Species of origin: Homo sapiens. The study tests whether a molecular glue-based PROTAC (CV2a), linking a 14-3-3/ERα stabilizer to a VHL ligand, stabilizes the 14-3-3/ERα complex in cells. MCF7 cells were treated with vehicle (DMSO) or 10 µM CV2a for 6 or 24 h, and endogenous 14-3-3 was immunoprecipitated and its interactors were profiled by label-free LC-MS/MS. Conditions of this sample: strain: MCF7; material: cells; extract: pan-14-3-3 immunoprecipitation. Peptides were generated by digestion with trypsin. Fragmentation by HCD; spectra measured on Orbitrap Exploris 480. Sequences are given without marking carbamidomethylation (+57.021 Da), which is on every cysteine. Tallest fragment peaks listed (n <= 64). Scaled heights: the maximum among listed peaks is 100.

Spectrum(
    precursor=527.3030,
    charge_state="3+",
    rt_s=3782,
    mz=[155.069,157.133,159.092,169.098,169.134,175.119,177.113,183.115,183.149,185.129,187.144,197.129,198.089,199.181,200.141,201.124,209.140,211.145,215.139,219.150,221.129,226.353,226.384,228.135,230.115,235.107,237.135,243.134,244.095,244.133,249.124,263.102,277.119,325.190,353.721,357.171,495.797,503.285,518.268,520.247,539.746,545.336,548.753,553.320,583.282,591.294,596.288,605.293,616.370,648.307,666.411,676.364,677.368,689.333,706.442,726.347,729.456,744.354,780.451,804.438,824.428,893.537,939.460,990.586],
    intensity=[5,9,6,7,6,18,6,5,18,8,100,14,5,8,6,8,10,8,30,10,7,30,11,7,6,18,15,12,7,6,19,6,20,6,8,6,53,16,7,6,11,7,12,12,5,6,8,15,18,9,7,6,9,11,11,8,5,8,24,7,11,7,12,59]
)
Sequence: TLEFVPINLHLQR, secure
Modifications: none | Elemental formula: C73H118N20O19 | Theoretical neutral mass: 1578.8882 Da | Cleavages seen: 8 of 12 | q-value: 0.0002 | From protein: Inositol polyphosphate 4-phosphatase type II (INPP4B, O15327) | Location: 336-348 | Observed mass: 1578.887 Da | Stretches of unproven order: T1-L2, E3-F4, H10-Q12
Fragment assignments:
175.119 y1
553.320 y4
666.411 y5
780.451 y6
893.537 y7
990.586 y8
495.797 y8 2+
545.336 y9 2+
215.139 b2
325.190 y5-NH3 2+
197.129 b2-H2O
187.144 a2